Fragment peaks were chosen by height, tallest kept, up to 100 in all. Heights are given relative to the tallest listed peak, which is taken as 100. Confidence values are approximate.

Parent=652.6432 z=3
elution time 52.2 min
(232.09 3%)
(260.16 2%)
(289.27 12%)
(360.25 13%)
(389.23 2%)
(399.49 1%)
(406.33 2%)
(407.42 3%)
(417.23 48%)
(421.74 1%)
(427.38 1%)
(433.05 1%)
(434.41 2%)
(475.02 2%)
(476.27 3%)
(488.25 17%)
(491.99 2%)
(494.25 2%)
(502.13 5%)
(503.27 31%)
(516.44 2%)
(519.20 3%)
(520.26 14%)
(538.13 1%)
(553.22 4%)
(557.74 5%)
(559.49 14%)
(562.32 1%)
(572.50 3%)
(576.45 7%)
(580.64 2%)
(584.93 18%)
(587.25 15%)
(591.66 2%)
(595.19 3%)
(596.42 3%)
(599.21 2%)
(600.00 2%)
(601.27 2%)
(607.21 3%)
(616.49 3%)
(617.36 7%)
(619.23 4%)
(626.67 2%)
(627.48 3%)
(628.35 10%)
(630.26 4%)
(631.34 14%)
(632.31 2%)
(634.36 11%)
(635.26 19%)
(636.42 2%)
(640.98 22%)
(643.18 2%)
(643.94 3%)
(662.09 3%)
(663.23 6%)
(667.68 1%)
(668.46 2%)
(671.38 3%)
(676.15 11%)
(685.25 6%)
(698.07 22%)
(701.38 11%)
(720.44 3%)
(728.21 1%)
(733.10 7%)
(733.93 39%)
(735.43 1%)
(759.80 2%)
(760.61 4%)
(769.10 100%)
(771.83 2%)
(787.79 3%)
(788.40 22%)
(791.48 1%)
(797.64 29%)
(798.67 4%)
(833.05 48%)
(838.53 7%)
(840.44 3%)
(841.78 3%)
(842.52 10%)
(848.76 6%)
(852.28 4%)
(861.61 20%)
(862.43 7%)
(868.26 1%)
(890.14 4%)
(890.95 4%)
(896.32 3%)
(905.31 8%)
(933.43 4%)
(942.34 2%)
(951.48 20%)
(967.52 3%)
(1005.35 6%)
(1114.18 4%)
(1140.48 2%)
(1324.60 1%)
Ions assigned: 260.16 (y2 +LK), 587.25 (y5 +PDD), 701.38 (y6 +N), 788.40 (y7 +S), 951.48 (y8 +Y), 476.27 (y8²⁺), 557.74 (y9²⁺ +Y), 663.23 (y11²⁺ +PN), 861.61 (y15²⁺), 631.34 (b6), 842.52 (b8 +PN), 503.27 (b9²⁺ +Y), 584.93 (b10²⁺ +Y), 628.35 (b11²⁺ +S), 733.93 (b13²⁺ +NP), 933.43 (y8-H2O), 488.25 (a5), 632.31 (b6 13C)
Candidates:
  HPPAIDPNYYSNPDDLK [99%]
Bond coverage: 9 of 16 | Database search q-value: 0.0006 | Source protein: Glucose dehydrogenase (Gld, A0A8X6QQY3) | Location: 431-447 | Taxon: Nephila pilipes | Measured neutral mass: 1954.908 Da | Order not shown by the fragments: H1-P2, P3-D6, P7-N8, L16-K17

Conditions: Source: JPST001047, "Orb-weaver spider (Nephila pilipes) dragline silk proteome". Taxonomy: Nephila pilipes. Experimental condition: material: dragline silk. Peptides were generated by digestion with trypsin. Instrument: LTQ Orbitrap. Fragment tolerance: 0.5 m/z.